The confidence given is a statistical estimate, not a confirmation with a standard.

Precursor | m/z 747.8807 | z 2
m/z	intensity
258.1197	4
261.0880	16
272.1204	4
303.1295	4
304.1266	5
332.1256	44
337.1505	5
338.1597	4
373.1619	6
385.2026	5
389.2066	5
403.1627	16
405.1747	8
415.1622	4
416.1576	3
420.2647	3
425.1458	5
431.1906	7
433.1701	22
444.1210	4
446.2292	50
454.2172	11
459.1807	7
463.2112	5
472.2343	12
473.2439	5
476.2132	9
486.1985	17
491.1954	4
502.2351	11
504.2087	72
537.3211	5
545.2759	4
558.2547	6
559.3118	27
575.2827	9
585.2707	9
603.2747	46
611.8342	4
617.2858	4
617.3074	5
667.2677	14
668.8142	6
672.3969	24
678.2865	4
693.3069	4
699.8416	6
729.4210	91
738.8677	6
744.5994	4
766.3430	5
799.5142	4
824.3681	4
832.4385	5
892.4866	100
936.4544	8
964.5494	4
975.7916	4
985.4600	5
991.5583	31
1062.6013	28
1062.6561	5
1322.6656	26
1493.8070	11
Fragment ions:
m/z 389.2066: y3 +VDR
m/z 446.2292: y4 +G
m/z 559.3118: y5 +L
m/z 672.3969: y6 +L
m/z 729.4210: y7 +G
m/z 892.4866: y8 +Y
m/z 991.5583: y9 +V
m/z 1062.6013: y10 +A
m/z 1322.6656: y12 +ME
m/z 304.1266: b3 +TAM
m/z 433.1701: b4 +E
m/z 504.2087: b5 +A
m/z 603.2747: b6 +V
m/z 766.3430: b7 +Y
m/z 936.4544: b9 +GL
m/z 415.1622: b4-H2O
m/z 486.1985: b5-H2O
m/z 585.2707: b6-H2O
m/z 405.1747: a4
m/z 476.2132: a5
m/z 575.2827: a6
m/z 738.8677: precursor-H2O^2
m/z 261.0880: internal ME
m/z 272.1204: internal GVD
m/z 332.1256: internal AME
m/z 385.2026: internal LGVD
m/z 403.1627: internal AMEA
m/z 431.1906: internal MEAV
m/z 463.2112: internal EAVY
Putative peptide: TAMEAVYGLLGVDR, very strong
Modifications: none
Chemical formula: C65H107N17O21S
Calculated monoisotopic mass: 1493.7548 Da
Precursor mass error: -5.3 ppm
Explained intensity: 78%
Backbone bonds with an ion: 10 of 13
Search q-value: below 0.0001
Residues the ladder does not order: T1-A2, V12-R14

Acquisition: Digestion of the proteins employed trypsin.